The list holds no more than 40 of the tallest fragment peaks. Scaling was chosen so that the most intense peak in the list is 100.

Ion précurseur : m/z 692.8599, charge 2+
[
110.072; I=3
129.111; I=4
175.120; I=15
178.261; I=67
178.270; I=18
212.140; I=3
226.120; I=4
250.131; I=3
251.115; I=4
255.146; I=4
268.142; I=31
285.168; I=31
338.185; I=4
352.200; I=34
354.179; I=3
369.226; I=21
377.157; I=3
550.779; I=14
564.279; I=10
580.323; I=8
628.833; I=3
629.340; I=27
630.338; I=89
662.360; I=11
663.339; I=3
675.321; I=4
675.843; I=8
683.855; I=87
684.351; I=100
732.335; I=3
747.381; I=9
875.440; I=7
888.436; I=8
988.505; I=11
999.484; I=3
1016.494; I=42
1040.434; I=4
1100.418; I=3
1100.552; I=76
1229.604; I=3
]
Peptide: QRPQQSYQPPR
Conf.: confident
Other contenders: none
Mods: none
Calculated mass: 1383.7007 Da
Matched intensity: 64%
Cleavages seen: 7 of 10
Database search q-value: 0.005
Protein match: Translation initiation factor IF-2 (infB, Q2KDZ5)
Location: 101-111
Precursor neutral mass: 1383.705 Da
Specificity: one end was not made by the enzyme
Assignments:
684.351  precursor-NH3 2+
683.855  precursor-H2O 2+
1100.552  y9
1016.494  b8
352.200  y3-NH3
268.142  b2-NH3
285.168  b2
369.226  y3
175.120  y1
550.779  y9 2+
988.505  a8
747.381  y6
888.436  b7
875.440  y7
255.146  y2-NH3
226.120  int. PQ
628.833  y10 2+
732.335  int. PQQSYQ
354.179  int. PQQ

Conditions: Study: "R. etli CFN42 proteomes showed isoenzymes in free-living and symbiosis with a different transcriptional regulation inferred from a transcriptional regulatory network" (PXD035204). Sample: Rhizobium etli CFN 42. The sample: strain: CFN42; material: bacteroids from root nodules; setting: symbiosis with Phaseolus vulgaris; time: 18 days post-inoculation. The proteins had been digested by trypsin. Setup: LTQ, HCD.